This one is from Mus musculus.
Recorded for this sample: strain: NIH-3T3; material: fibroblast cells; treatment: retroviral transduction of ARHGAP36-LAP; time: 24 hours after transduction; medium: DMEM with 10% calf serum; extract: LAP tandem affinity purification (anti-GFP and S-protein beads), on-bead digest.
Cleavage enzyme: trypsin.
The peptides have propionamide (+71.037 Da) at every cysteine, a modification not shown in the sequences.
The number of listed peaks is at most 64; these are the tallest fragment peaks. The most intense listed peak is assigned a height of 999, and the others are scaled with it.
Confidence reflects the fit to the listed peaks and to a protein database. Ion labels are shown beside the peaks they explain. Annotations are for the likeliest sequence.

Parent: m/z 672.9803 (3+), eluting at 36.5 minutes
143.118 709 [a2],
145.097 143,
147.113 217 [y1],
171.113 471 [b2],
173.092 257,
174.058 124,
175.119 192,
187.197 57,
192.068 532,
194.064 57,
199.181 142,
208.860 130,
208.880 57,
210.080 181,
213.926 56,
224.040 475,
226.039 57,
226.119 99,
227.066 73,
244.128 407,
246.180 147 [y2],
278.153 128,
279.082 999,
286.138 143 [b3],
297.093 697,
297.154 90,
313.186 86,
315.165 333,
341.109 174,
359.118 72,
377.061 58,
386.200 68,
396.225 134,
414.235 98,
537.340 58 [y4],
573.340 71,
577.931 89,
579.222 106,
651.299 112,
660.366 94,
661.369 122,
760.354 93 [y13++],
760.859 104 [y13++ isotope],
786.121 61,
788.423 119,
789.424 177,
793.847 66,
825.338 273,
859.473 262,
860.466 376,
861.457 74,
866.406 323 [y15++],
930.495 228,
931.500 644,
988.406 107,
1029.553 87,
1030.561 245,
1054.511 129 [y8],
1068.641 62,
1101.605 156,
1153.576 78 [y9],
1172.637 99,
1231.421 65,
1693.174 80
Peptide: AVDPDGDGHVSWDEYKVK [0.90]
Modifications: none | Theoretical neutral mass: 2015.9225 Da | Precursor mass error: -1.7 ppm | Bond coverage: 8 of 17 | Protein: 45 kDa calcium-binding protein (Sdf4, Q61112) | Location: 147-164 | Species: Mus musculus | Residues whose order the peaks leave open: A1-V2, P4-D5, G6-H9, S11-E14, Y15-K16
Further peaks fit a co-eluting peptide: TAAAVAAQSGILDR/2 at m/z 672.37, with b2 173.092; y1 175.119; b3 244.128; b4 315.165; b5 414.235; y6 660.366; y7 788.423; y9 930.495